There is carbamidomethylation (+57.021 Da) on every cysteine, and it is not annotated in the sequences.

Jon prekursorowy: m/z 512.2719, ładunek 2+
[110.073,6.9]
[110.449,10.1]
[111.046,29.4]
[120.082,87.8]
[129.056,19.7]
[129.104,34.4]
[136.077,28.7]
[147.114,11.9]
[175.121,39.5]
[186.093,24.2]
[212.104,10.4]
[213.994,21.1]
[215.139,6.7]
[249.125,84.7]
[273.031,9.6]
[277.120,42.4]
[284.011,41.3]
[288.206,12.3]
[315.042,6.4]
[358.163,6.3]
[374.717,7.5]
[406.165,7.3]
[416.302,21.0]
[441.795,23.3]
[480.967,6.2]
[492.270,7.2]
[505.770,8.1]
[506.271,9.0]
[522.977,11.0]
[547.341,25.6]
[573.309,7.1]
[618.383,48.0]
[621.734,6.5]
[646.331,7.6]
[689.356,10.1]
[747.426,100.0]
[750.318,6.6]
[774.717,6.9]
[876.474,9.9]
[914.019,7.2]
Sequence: FEEAMKLR, probability 99%
PTMs: none | Formula: C45H74N12O13S | Theoretical neutral mass: 1022.5219 Da | Error: +7.2 ppm | Cleavages seen: 7 of 7 | Species: Homo sapiens | Precursor neutral mass: 1022.529 Da | Order not fixed by the main ion series: none
Peak annotations: y1 175.12, y2 288.21, y3 416.30, y4 547.34, y5 618.38, y6 747.43, y7 876.47, b2 277.12, b3 406.17, a2 249.13, immonium F 120.08

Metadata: The sample was sourced from Homo sapiens. Protease used: trypsin. The technique used to fragment the peptides was HCD.